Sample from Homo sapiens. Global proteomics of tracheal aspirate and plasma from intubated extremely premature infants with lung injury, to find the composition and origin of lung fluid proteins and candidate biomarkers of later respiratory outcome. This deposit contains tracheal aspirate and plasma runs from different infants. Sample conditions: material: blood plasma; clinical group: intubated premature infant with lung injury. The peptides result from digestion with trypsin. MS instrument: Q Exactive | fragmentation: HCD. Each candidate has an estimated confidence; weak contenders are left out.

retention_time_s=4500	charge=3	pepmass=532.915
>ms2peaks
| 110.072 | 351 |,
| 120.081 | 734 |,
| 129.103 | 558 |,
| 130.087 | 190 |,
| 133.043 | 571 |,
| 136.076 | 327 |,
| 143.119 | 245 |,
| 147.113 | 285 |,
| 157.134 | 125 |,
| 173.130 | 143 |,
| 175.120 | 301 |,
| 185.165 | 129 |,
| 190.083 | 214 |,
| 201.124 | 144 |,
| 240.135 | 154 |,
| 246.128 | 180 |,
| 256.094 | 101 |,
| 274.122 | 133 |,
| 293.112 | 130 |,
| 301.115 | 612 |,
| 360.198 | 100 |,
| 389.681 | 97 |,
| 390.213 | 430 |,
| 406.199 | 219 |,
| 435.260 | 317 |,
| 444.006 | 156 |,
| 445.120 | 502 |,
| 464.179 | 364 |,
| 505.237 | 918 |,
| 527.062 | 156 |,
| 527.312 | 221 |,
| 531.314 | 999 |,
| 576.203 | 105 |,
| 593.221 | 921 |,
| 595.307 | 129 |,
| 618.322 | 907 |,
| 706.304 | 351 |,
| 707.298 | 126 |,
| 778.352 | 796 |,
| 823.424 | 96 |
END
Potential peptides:
  (cam)-DQYELLC(cam)LDNTR [more likely than not]
Precursor neutral mass: 1595.723 Da
What each peak is:
y1 +R	175.12
y3 +NT	390.21
y4 +D	505.24
y5 +L	618.32
y6 +C(cam)	778.35
y6^2	389.68
b2 +(cam)-DQ	301.12
b3 +Y	464.18
b4 +E	593.22
b5 +L	706.30
int. LC(cam)-28	246.13
int. LC(cam)	274.12
int. YE	293.11
int. YEL	406.20
imm C(cam)	133.04
imm Y	136.08